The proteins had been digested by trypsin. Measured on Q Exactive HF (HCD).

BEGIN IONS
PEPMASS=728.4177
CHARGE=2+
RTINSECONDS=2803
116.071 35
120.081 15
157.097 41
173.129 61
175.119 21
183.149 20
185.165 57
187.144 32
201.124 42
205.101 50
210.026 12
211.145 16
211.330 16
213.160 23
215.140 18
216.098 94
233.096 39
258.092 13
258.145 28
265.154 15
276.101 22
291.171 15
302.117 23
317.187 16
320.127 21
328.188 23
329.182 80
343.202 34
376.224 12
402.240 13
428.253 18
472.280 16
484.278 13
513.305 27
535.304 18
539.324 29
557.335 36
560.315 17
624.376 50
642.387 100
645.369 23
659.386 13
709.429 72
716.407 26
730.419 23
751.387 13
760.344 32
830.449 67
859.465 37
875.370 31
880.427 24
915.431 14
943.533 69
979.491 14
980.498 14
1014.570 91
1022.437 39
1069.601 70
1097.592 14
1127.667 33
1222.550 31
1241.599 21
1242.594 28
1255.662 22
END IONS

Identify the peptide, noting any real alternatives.
#1 TNLLALNASIQAAR (prob. 0.99)

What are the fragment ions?
y1 175.119, b2 216.098, b3 329.182, b5 513.305, y6 645.369, y7 716.407, y8 830.449, y9 943.533, y10 1014.570

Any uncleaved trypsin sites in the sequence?
Zero missed sites.

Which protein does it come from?
Methyl-accepting chemotaxis protein (mcpA, P73008), residues 710 to 723.

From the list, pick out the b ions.
b2, b3 and b5.

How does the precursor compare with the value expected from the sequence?
Calculation gives m/z 728.4175, hence an error of +0.2 ppm.